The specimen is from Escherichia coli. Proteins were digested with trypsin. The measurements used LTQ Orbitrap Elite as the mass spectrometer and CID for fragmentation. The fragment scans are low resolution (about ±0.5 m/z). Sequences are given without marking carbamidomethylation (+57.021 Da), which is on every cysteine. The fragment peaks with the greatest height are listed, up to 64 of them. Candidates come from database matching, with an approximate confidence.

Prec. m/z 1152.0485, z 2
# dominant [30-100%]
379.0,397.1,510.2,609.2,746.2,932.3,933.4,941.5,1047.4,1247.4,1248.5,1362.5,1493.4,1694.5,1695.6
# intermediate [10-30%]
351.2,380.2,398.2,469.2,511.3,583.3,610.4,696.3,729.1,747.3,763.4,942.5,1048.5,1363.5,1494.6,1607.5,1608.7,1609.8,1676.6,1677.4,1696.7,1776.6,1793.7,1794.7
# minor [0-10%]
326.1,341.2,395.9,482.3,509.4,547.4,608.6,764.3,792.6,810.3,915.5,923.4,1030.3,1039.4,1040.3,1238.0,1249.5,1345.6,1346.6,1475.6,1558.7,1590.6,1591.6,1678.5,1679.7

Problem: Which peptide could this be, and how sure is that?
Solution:
  [Gln->pyro-Glu]-QITALVSNMDSLDWYNGAHGK: 0.99

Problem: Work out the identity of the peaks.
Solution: 326.1 = b3; 341.2 = y3; 397.1 = b4; 398.2 = b4 iso1; 469.2 = y5; 482.3 = a5; 510.2 = b5; 511.3 = b5 iso1; 583.3 = y6; 609.2 = b6; 610.4 = b6 iso1; 696.3 = b7; 729.1 = y7-NH3; 746.2 = y7; 810.3 = b8; 923.4 = b9-H2O; 932.3 = y8; 933.4 = y8 iso1; 941.5 = b9; 942.5 = b9 iso1; 1030.3 = y9-NH3; 1039.4 = b10-NH3; 1047.4 = y9; 1048.5 = y9 iso1; 1247.4 = y11; 1248.5 = y11 iso1; 1362.5 = y12; 1363.5 = y12 iso1; 1475.6 = y13-H2O; 1493.4 = y13; 1494.6 = y13 iso1; 1590.6 = y14-NH3; 1591.6 = y14-NH3 iso1; 1607.5 = y14; 1608.7 = y14 iso1; 1676.6 = y15-H2O; 1694.5 = y15; 1695.6 = y15 iso1; 1776.6 = y16-NH3; 1793.7 = y16; 1794.7 = y16 iso1

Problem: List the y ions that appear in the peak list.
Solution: y3, y5, y6, y7, y8, y9, y11, y12, y13, y14, y15 and y16.